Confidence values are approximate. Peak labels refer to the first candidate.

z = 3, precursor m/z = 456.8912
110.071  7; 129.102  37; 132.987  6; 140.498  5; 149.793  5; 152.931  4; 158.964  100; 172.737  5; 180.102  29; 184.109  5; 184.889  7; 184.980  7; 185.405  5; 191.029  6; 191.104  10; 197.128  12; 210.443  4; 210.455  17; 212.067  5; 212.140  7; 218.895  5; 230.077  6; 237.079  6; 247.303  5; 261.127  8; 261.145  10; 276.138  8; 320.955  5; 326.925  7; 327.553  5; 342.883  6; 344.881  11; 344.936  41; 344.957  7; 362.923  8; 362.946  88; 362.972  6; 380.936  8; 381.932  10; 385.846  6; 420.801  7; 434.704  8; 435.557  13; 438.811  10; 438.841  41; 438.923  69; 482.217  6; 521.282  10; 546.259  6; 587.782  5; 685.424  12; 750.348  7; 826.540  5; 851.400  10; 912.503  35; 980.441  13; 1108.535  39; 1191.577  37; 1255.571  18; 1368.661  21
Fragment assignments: 1108.535 = y8, 1191.577 = y9-64, 129.102 = y1-18, 1368.661 = precursor, 1255.571 = y9, 980.441 = y7, 435.557 = precursor-64(3+), 197.128 = b2-64, 851.400 = y6, 521.282 = y3, 261.145 = y3(2+), 261.127 = b2, 750.348 = y5, 546.259 = y8-17(2+)
Shortlist:
* IM[+15.9949]KETNDW[+31.9898]RK, 0.40
Observed mass: 1367.652 Da

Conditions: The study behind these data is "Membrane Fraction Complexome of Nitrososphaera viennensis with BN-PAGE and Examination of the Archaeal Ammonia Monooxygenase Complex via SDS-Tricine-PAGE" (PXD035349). Sample: Nitrososphaera viennensis EN76. Sample details: strain: EN76; material: membrane fraction; medium: freshwater medium with ammonium chloride and pyruvate; setting: continuous bioreactor culture; extract: n-dodecyl-beta-D-maltoside solubilised membrane proteins, gel bands. The protease here was trypsin. Measured on Q Exactive HF. Multiply charged fragments may be listed at their singly charged m/z, since the data were charge-deconvoluted.